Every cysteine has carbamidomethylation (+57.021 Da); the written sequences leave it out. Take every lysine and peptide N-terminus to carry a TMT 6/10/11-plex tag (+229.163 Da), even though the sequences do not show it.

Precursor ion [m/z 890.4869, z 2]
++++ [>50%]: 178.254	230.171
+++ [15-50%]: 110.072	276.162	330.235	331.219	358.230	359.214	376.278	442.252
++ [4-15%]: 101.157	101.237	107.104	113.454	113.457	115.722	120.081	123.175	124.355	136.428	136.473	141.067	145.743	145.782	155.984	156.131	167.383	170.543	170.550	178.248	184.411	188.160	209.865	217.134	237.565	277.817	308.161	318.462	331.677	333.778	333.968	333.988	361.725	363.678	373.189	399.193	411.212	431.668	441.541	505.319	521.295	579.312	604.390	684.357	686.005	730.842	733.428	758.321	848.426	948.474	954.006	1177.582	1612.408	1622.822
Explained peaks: 376.278 [y1], 505.319 [y2], 604.390 [y3], 733.428 [y4], 358.230 [b1], 521.295 [b2], 684.357 [b3], 948.474 [b5], 330.235 [a1], 230.171 [whole tag]
First choice: QYYYTVEVEK (firm, 99%)
Modifications: only the fixed ones
Formula: C78[13C]8H128N14[15N]2O24
Calculated mass: 1778.9496 Da
Bonds covered: 8 of 9
Protein's organism: Desulfitobacterium hafniense
Measured neutral mass: 1778.959 Da

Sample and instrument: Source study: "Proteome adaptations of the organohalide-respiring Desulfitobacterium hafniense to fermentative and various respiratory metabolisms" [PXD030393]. Species sampled: Desulfitobacterium hafniense DCB-2. Conditions of this sample: strain: DCB-2; material: cells; extract: OFF-Gel peptide fraction; fraction: 03. Protease: trypsin. Peptides were fragmented with HCD and the spectra were recorded on Orbitrap Fusion Lumos.